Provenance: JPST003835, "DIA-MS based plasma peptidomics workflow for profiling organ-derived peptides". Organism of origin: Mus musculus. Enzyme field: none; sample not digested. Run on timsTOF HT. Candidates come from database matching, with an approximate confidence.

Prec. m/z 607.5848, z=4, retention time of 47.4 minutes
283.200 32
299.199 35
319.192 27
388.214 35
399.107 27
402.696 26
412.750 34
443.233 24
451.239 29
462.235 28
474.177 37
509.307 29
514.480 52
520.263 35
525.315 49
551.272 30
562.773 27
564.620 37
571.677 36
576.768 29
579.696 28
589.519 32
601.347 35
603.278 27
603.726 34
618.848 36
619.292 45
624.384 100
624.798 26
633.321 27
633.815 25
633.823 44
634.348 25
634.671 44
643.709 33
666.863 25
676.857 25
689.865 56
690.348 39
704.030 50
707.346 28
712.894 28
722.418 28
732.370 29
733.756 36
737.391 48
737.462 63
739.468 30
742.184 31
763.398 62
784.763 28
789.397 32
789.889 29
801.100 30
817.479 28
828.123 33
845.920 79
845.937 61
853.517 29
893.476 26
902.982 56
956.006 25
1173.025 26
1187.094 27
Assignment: GPRTLVLLDNLNVRDTHSLFF
Reliability: about even, 60%
Also possible: anything else (about even, 40%)
Neutral mass: 2426.310 Da
Explained peaks: b6 (624.384) | b7 (737.462) | y14(2+) (845.937) | b5 (525.315) | y13(2+) (789.397) | y15-H2O(2+) (893.476)